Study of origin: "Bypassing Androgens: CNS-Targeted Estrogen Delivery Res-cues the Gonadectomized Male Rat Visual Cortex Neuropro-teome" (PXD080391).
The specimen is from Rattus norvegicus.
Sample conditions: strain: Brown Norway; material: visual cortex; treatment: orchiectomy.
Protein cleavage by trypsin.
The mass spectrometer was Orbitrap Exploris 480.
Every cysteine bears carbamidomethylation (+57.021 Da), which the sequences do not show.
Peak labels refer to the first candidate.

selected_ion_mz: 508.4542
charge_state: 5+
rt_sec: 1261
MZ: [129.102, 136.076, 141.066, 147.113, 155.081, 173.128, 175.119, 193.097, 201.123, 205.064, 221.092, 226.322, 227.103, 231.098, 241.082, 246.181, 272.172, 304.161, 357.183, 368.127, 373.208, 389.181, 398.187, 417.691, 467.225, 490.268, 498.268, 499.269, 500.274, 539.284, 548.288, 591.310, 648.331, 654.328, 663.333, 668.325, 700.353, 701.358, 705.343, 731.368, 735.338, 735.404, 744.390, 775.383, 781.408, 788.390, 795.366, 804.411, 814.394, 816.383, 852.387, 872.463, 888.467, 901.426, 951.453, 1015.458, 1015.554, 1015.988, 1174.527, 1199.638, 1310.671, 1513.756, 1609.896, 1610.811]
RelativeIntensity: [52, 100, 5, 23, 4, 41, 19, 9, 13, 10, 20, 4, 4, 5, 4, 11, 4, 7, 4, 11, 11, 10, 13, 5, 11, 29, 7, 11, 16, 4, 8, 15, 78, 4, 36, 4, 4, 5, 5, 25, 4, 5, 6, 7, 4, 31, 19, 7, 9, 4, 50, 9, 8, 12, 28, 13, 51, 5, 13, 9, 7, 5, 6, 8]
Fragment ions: 129.102 [y1-H2O+], 147.113 [y1+], 373.208 [y3+], 539.284 [b5-NH3+], 668.325 [b6-NH3+], 744.390 [y7+], 814.394 [b7+], 1199.638 [y11+], 1310.671 [y12-NH3+], 1513.756 [y14+], 1610.811 [y15+]
Potential peptides:
- QGKLEEEGGPGEQAQQKGEGKPEK, probability 90%
Chemical formula: C105H172N32O41
Monoisotopic mass: 2537.2358 Da
Backbone bonds with an ion: 7 of 23
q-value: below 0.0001
Source protein: Transcription elongation factor A like 5 (Tceal5, M0RDJ7)
Position in protein: 79-102
Taxon: Rattus norvegicus
Precursor neutral mass: 2537.235 Da
Residues whose order the peaks leave open: Q1-E7, G11-Q13, A14-K17, G18-K21, P22-E23
Probably mixed in: YGM[Oxidation]GTSVER [z=2] - 175.119 [y1+], 221.092 [b2+], 304.161 [y2+], 368.127 [b3+], 591.310 [y5+], 648.331 [y6+], 795.366 [y7+], 852.387 [y8+]